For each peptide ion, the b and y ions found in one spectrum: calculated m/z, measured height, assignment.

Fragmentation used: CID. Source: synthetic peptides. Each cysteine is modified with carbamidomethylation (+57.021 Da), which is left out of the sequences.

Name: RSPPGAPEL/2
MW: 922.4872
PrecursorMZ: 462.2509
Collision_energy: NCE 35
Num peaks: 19
132.102 8 y1
244.140 49 b2
248.137 7 b5(2+)
261.145 5 y2
283.656 15 b6(2+)
332.182 113 b7(2+)
341.193 35 b3
358.197 932 y3
396.704 351 b8(2+)
429.234 50 y4
438.246 19 b4
486.256 4 y5
495.267 30 b5
566.305 999 b6
583.309 39 y6
663.357 18 b7
680.361 91 y7
767.393 5 y8
792.400 145 b8

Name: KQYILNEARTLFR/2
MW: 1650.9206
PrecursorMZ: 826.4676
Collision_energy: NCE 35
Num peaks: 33
257.161 67 b2
322.187 105 y2
382.232 36 y6(2+)
420.224 105 b3
435.271 224 y3
445.243 24 b7(2+)
503.775 94 y8(2+)
533.308 263 b4
536.319 439 y4
558.812 52 b9(2+)
560.317 116 y9(2+)
609.336 100 b10(2+)
616.859 177 y10(2+)
646.392 284 b5
665.878 145 b11(2+)
692.420 108 y5
698.391 711 y11(2+)
739.412 346 b12(2+)
760.435 340 b6
762.420 919 y12(2+)
763.457 899 y6
889.478 360 b7
892.500 116 y7
960.515 129 b8
1006.543 235 y8
1116.616 297 b9
1119.627 195 y9
1217.664 138 b10
1232.711 109 y10
1330.748 158 b11
1395.774 110 y11
1477.816 999 b12
1523.833 36 y12

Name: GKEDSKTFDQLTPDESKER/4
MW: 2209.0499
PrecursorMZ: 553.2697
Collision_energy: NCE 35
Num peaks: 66
158.087 5 b3(2+)
175.119 62 y1
186.124 104 b2
249.461 13 b7(3+)
255.124 22 y6(3+)
259.116 4 b5(2+)
260.148 204 y4(2+)
287.475 16 y7(3+)
298.484 21 b8(3+)
304.162 87 y2
321.158 4 y8(3+)
323.164 8 b6(2+)
324.669 131 y5(2+)
358.852 16 y9(3+)
373.688 25 b7(2+)
379.512 10 b10(3+)
382.183 25 y6(2+)
401.539 22 y10(3+)
430.709 636 y7(2+)
432.257 81 y3
447.222 20 b8(2+)
450.889 60 b12(3+)
481.233 164 y8(2+)
483.240 30 b13(3+)
488.904 70 y12(3+)
504.735 170 b9(2+)
517.225 86 b5
519.289 169 y4
521.583 71 b14(3+)
522.586 63 y13(3+)
537.775 309 y9(2+)
565.285 58 y14(3+)
568.765 90 b10(2+)
594.295 465 y15(3+)
601.804 231 y10(2+)
625.307 162 b11(2+)
632.638 349 y16(3+)
636.306 41 b17(3+)
645.320 157 b6
648.331 113 y5
659.318 213 y11(2+)
675.652 999 y17(3+)
675.830 999 b12(2+)
679.320 92 b18(3+)
718.350 22 y18(3+)
724.357 25 b13(2+)
732.852 80 y12(2+)
746.368 40 b7
763.358 103 y6
781.870 193 b14(2+)
783.376 146 y13(2+)
846.392 88 b15(2+)
860.411 541 y7
889.908 13 b16(2+)
890.939 31 y15(2+)
893.436 15 b8
948.453 3 y16(2+)
961.458 79 y8
1008.463 21 b9
1018.476 5 b18(2+)
1074.543 8 y9
1136.522 7 b10
1202.601 1 y10
1249.606 4 b11
1317.628 1 y11
1350.654 5 b12